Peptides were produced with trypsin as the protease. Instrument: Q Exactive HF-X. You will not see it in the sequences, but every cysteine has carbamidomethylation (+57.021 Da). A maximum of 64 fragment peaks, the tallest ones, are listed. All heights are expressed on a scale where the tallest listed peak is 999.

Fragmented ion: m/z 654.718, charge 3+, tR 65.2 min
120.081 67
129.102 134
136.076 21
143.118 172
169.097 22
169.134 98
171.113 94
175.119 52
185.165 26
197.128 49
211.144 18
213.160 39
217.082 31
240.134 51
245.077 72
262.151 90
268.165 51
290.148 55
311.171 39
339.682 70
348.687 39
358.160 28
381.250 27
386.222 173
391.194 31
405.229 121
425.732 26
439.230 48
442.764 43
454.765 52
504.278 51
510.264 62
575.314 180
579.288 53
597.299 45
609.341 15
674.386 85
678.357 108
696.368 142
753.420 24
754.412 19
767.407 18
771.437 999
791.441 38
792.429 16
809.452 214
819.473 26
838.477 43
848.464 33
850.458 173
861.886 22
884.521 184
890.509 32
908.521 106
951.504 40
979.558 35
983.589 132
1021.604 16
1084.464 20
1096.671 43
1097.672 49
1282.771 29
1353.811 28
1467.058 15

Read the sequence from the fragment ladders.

The precursor at m/z 654.718, charge 3+, has a neutral mass of 1961.132 Da.

We read the y series from the C-terminus, starting from water plus a proton (19.018):
y1 175.119: +156.101 = R
y2 262.151: +87.032 = S
y3 391.194: +129.043 = E
y4 504.278: +113.084 = L/I
y5 575.314: +71.036 = A
y6 674.386: +99.072 = V
y7 771.437: +97.051 = P
y8 884.521: +113.084 = L/I
y9 983.589: +99.068 = V
y10 1096.671: +113.082 = L/I
y12 1282.771: +186.100 = a gap that may be S + V (this step gives no order)
y13 1353.811: +71.040 = A
From the last y ion to the whole peptide (MH+): 608.33 = residues not identified by this step

From a start of one proton (1.007), the b ions read from the N-terminal end:
b2 171.113: +170.106 = a gap that may be A + V, or G + L/I (this step gives no order)
b3 268.165: +97.052 = P
b? 609.341: +341.176 = residues not identified by this step
b? 767.407: +158.066 = a gap that may be A + S, or G + T (this step gives no order)
b? 979.558: +212.151 = a gap that may be L/I + V (this step gives no order)

Between the cleavages of b 767.407 and y 1282.771, by the precursor mass: 87.03 = S
Between the cleavages of b 767.407 and y 1096.671, by the precursor mass: 99.07 = V

Reading, N- to C-terminus: {170.106}P{341.176}ASVLVLPVALESR (unresolved stretches are given as masses). L stands for leucine or isoleucine, which have the same mass.

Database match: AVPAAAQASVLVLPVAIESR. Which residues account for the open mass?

The gap of 170.106 is AV, calculated 170.106.
The gap of 341.176 is AAAQ, calculated 341.170.
Whole peptide: calculated 1961.131 Da, measured 1961.132.

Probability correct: 99%
Interpreted peaks: 175.119 = y(1) | 262.151 = y(2) | 391.194 = y(3) | 504.278 = y(4) | 575.314 = y(5) | 674.386 = y(6) | 771.437 = y(7) | 386.222 = y(7)^2 | 884.521 = y(8) | 442.764 = y(8)^2 | 983.589 = y(9) | 1096.671 = y(10) | 1282.771 = y(12) | 1353.811 = y(13) | 171.113 = b(2) | 268.165 = b(3) | 609.341 = b(7) | 767.407 = b(9) | 979.558 = b(11) | 753.420 = y(7)-H2O | 754.412 = y(7)-NH3 | 848.464 = b(10)-H2O | 143.118 = a(2) | 169.097 = PA internal | 169.134 = VP-CO internal | 185.165 = VL-CO internal | 197.128 = VP internal | 211.144 = LP internal | 213.160 = VL internal | 217.082 = ES internal | 240.134 = PAA internal | 311.171 = PAAA internal | 381.250 = LPVA internal | 439.230 = PAAAQ internal | 510.264 = PAAAQA internal | 1097.672 = y(10) M+1